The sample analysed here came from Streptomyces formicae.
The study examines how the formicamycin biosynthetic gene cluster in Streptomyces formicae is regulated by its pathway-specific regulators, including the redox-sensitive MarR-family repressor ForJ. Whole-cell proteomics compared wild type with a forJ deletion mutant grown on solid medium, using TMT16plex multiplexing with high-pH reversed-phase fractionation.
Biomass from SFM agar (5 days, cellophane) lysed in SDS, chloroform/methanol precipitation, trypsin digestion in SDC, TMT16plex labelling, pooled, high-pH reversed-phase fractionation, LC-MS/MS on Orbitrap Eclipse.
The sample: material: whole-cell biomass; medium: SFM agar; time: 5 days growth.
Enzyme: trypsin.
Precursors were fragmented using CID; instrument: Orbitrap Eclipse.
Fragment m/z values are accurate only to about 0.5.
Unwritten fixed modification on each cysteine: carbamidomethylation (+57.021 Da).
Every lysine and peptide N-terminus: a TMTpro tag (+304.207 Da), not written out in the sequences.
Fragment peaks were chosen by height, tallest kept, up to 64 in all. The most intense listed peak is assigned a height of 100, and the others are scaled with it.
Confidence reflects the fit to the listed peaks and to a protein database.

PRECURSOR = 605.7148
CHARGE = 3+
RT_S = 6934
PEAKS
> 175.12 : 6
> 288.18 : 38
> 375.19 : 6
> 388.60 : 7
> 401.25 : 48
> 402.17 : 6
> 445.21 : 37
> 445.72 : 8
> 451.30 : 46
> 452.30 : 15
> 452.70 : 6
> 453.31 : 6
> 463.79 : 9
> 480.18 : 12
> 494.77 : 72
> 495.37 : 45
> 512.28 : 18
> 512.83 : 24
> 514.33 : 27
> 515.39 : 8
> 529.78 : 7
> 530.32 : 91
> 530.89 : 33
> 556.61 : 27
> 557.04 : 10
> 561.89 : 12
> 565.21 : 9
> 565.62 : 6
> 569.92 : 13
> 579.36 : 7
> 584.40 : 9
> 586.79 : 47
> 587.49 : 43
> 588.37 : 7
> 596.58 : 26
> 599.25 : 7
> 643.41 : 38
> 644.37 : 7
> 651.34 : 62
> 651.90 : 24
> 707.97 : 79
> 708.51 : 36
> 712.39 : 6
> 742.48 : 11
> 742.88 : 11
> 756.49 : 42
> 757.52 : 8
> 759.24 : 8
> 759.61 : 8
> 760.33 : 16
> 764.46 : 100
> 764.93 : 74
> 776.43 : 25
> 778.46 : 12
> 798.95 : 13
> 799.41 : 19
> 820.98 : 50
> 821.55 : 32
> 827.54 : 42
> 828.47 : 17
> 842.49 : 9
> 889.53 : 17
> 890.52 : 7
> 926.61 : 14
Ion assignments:
175.12 y(1)
288.18 y(2)
401.25 y(3)
514.33 y(4)
643.41 y(5)
756.49 y(6)
827.54 y(7)
926.61 y(8)
463.79 y(8)^2
584.40 y(11)^2
776.43 b(5)
889.53 b(6)
494.77 b(7)^2
530.32 b(8)^2
586.79 b(9)^2
651.34 b(10)^2
707.97 b(11)^2
764.46 b(12)^2
820.98 b(13)^2
402.17 y(3)+i
515.39 y(4)+i
644.37 y(5)+i
757.52 y(6)+i
828.47 y(7)+i
890.52 b(6)+i
Ranking: {"TIEAGLVALELILR": "very high"}
Calculated monoisotopic mass: 1814.1202 Da
Cleavages seen: 10 of 13
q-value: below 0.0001
Source protein: Helicase-like (KY5_6034, A0A291QHH6)
Organism: Streptomyces formicae
Order not fixed by the main ion series: T1-E3, A4-G5